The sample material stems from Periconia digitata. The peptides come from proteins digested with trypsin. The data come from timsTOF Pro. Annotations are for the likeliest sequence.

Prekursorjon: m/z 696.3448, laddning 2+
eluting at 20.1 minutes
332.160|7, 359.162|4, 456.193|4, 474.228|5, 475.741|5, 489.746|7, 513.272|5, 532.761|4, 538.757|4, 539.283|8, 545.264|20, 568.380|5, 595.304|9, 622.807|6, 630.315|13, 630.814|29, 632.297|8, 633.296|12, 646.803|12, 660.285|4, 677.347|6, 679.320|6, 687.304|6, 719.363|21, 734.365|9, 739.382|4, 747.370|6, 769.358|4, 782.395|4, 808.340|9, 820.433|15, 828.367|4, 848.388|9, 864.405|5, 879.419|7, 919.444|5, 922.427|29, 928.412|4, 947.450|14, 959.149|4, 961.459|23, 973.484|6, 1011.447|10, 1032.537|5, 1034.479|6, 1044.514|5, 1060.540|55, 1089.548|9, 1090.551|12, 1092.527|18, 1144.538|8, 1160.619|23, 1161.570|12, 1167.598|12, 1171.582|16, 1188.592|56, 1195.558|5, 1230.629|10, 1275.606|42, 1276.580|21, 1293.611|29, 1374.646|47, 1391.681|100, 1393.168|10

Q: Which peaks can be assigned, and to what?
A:
m/z 1391.68: prec
m/z 1188.59: b11
m/z 1060.54: b10
m/z 947.45: b9
m/z 630.32: b12++
m/z 646.80: y12++
m/z 1011.45: y9
m/z 747.37: b7
m/z 1032.54: a10
m/z 474.23: b9++
m/z 1195.56: y11

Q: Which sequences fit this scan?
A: VPALDNHAELQAN
Estimated confidence: high
Could also be: none

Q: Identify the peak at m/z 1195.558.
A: The ion y11 accounts for m/z 1195.558: the last 11 residues (ALDNHAELQAN), charge 1+.